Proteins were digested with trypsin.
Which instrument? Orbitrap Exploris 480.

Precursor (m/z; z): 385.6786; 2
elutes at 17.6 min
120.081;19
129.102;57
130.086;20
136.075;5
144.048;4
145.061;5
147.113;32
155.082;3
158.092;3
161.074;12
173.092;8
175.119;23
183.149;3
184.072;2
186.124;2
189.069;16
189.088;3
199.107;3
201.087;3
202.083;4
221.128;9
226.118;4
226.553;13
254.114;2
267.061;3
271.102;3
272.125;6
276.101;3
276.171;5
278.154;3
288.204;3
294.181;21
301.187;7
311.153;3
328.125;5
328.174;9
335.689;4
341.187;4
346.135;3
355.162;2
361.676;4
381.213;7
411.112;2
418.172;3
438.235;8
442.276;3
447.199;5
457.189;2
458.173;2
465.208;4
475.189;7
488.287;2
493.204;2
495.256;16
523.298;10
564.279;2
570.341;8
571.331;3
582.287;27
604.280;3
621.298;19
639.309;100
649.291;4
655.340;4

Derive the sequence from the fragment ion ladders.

Taking the precursor at m/z 385.6786 with its charge of 2+, we get a neutral mass of 769.343 Da.

y series from the C-terminal end, starting value H2O + H+ (19.018):
y1 147.113: +128.095 = K
y2 294.181: +147.068 = F
y3 381.213: +87.032 = S
y4 438.235: +57.022 = G
y5 495.256: +57.021 = G
y6 582.287: +87.031 = S
y7 639.309: +57.022 = G
From the last y ion to the intact peptide (MH+): 131.04 = M

The b-ion series, read from the N-terminus, with a start of 1.007 (one proton):
b2 189.069: +188.062 = a gap, perhaps G + M, or S + T
b3 276.101: +87.032 = S

The spectrum is assigned to MGSGGSFK, calculated mass 769.343 Da.

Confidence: 99%
Fragment annotation: 147.113 = y1; 294.181 = y2; 381.213 = y3; 438.235 = y4; 495.256 = y5; 582.287 = y6; 639.309 = y7; 189.069 = b2; 276.101 = b3; 129.102 = y1-H2O; 130.086 = y1-NH3; 276.171 = y2-H2O; 564.279 = y6-H2O; 621.298 = y7-H2O; 311.153 = y7-H2O++; 161.074 = a2; 145.061 = GS internal; 184.072 = GSG-H2O internal; 202.083 = GSG internal; 120.081 = F immonium